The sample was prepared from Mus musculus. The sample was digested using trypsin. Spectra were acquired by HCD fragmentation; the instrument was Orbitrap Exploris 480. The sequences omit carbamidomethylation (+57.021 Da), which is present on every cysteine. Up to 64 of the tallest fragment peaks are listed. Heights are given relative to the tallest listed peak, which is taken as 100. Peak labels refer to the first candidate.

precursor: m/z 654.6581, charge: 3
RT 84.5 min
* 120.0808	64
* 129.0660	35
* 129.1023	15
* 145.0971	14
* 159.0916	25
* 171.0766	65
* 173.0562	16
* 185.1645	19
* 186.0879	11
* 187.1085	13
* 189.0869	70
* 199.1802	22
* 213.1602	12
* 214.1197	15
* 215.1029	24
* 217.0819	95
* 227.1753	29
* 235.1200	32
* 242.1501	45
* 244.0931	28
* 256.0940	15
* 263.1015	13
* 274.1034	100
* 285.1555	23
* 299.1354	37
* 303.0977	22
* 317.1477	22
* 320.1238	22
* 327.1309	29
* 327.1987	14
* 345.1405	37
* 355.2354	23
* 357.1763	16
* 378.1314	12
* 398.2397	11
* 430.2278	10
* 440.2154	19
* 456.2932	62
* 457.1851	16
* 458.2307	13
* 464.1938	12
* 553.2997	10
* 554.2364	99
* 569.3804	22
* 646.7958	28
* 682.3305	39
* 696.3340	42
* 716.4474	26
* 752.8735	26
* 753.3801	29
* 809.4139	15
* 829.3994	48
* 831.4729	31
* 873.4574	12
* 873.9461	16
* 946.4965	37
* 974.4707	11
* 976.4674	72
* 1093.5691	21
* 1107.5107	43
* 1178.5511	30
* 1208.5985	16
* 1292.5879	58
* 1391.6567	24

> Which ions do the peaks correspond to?
320.1238  y2 +WD
457.1851  y3 +H
554.2364  y4 +P
682.3305  y5 +K
829.3994  y6 +F
976.4674  y7 +F
1107.5107  y8 +M
1178.5511  y9 +A
1292.5879  y10 +N
646.7958  y10++
1391.6567  y11 +V
696.3340  y11++
752.8735  y12++ +L
809.4139  y13++ +L
217.0819  b2 +TD
274.1034  b3 +G
345.1405  b4 +A
256.0940  b3-H2O
327.1309  b4-H2O
440.2154  b5-H2O
553.2997  b6-H2O
189.0869  a2
317.1477  a4
129.0660  int(GA)
173.0562  int(DG)
185.1645  int(LV-CO)
186.0879  int(NA)
199.1802  int(LL-CO)
213.1602  int(LV)
214.1197  int(VN)
227.1753  int(LL)
235.1200  int(PH)
242.1501  int(GAL)
244.0931  int(DGA)
285.1555  int(VNA)
355.2354  int(GALL)
357.1763  int(DGAL)
398.2397  int(LVNA)
464.1938  int(NAMF)
120.0808  imm. F
159.0916  imm. W
753.3801  y12++ isotope

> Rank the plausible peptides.
TDGALLVNAMFFKPHWD (confidence 99%)

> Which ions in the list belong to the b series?
b2, b3 and b4.

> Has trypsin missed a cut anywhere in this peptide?
None.